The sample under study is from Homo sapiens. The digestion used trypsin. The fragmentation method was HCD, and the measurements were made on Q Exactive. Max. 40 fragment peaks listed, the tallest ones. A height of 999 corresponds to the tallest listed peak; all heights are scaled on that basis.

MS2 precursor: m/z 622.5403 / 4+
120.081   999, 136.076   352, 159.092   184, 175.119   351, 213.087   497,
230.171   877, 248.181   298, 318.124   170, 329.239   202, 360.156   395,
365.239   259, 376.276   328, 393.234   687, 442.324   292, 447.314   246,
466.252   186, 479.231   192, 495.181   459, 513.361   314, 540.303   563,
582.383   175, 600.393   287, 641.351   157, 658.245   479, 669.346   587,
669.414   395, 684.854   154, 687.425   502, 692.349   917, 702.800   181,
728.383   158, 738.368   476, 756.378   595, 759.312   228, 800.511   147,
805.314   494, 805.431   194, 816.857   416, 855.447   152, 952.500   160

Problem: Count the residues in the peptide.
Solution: The peptide is 16 residues long.

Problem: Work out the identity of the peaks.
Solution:
- 175.119: y1
- 495.181: y3
- 658.245: y4
- 805.314: y5
- 702.800: y9++
- 816.857: y11++
- 393.234: b1
- 540.303: b2
- 669.346: b3
- 756.378: b4
- 855.447: b5
- 684.854: b9++
- 318.124: y2-NH3
- 738.368: b4-H2O
- 365.239: a1
- 641.351: a3
- 728.383: a4
- 120.081: immonium F
- 136.076: immonium Y
- 159.092: immonium W
- 230.171: cleaved tag

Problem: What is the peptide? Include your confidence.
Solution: (+229.16)-YFESVLDREWQFYC(+57.02)C(+57.02)R
Confidence: 0.99

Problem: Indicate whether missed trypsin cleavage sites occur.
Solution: Yes, 1: after R8.